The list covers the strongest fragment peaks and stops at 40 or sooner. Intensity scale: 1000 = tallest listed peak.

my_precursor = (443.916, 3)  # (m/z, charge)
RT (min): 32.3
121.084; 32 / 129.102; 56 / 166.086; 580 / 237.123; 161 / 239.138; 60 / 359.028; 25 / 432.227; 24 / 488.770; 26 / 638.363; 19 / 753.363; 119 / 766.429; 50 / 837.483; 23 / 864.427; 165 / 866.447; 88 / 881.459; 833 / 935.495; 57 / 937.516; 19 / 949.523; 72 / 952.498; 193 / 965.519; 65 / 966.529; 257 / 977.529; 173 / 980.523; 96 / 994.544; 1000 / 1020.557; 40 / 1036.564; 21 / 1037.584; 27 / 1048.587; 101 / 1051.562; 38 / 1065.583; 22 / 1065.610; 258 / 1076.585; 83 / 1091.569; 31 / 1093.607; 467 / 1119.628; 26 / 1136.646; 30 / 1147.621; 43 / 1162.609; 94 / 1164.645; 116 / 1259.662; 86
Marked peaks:
- y1, 166.086
- y2, 237.123
- b7-H2O^2, 432.227
- b8-H2O^2, 488.770
- b5, 638.363
- PRQQQD internal, 753.363
- b6, 766.429
- b7-NH3, 864.427
- b7, 881.459
- b8, 994.544
- a9, 1065.610
- b9-NH3, 1076.585
- b9, 1093.607
- a10, 1136.646
- b10-NH3, 1147.621
- b10, 1164.645
Candidate: KPRQQQDLVAF
Confidence: confident, 99%
Modified residues: none
Calculated mass: 1328.7201 Da
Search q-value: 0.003
Species: Homo sapiens
Measured neutral mass: 1328.726 Da

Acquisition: The biological source of the sample is Homo sapiens. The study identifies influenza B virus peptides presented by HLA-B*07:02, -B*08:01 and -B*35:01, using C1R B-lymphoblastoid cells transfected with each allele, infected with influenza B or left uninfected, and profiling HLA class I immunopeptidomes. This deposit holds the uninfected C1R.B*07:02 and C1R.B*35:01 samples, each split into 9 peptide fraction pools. Experimental condition: strain: C1R.B*07:02; material: B-lymphoblastoid cells; genotype: transfected with HLA-B*07:02; treatment: uninfected; extract: HLA class I peptides immunopurified with W6/32 antibody; fraction: pool 8. The peptides under study were measured in the absence of a protease digestion step. Acquisition instrument: Q Exactive.